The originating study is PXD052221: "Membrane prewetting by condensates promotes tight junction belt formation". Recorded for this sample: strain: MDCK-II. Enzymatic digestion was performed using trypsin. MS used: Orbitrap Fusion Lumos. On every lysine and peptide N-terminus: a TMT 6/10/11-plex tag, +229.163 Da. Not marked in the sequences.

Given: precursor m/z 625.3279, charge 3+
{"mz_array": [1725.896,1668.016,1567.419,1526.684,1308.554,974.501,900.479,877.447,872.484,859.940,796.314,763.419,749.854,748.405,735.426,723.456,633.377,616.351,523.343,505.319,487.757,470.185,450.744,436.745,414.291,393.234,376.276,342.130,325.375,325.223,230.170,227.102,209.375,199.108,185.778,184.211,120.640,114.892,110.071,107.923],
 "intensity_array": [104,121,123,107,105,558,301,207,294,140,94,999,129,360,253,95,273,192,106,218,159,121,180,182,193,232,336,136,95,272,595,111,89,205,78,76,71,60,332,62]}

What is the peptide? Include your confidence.
YLQEHPEDQEK
Est. probability: 0.99

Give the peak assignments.
- 376.276: y1
- 505.319: y2
- 633.377: y3
- 748.405: y4
- 877.447: y5
- 974.501: y6
- 487.757: y6 2+
- 393.234: b1
- 763.419: b4
- 900.479: b5
- 450.744: b5 2+
- 749.854: b10 2+
- 616.351: y3-NH3
- 735.426: a4
- 872.484: a5
- 199.108: internal-PE-CO
- 227.102: internal-PE
- 342.130: internal-PED
- 470.185: internal-PEDQ
- 110.071: imm. H
- 230.170: tag ion

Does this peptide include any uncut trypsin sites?
No, none.

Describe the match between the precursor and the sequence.
The error is -0.2 ppm, given a calculated m/z of 625.3281.